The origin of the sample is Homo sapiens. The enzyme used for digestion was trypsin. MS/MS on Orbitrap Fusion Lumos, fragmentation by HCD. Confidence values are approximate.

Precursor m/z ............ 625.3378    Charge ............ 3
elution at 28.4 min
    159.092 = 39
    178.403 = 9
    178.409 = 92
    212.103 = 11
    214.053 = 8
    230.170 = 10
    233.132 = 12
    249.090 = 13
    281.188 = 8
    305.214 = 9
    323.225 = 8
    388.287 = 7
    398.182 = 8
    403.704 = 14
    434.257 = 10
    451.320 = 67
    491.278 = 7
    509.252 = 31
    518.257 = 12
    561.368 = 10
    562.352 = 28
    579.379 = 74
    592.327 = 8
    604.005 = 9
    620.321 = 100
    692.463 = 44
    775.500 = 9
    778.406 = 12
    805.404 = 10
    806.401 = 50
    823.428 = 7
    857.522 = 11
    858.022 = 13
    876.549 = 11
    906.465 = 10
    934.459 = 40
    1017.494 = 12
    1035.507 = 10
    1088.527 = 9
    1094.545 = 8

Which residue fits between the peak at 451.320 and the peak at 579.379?
It works out to 128.059, which fits glutamine (Q) (residue mass 128.059).

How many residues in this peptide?
Residue count: 10.

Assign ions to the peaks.
y1 +K[TMTpro] (451.32) | y2 +Q (579.38) | y3 +I (692.46) | b1 +[TMTpro]-E (434.26) | b2 +G (491.28) | b3 +E (620.32) | b4 +W (806.40) | b5 +Q (934.46) | b6 +T (1035.51) | y2-H2O (561.37) | y2-NH3 (562.35) | y4-CH4SO (775.50) | y5-CH4SO (876.55) | b6-H2O (1017.49) | a3 (592.33) | a4 (778.41) | a5 (906.47) | precursor-CH4SO³⁺ (604.01) | int(TM[Oxidation]) (249.09) | W immonium (159.09) | cleaved tag (305.21)

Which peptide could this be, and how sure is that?
[TMTpro]-EGEWQTM[Oxidation]IQK[TMTpro]
ID confidence: very strong, 99%

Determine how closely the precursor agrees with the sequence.
The error is +0.8 ppm, given a calculated m/z of 625.3373.

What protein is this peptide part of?
Ran-binding protein 9 (RANBP9, Q96S59), residues 362 to 371.

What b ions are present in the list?
b1, b2, b3, b4, b5 and b6.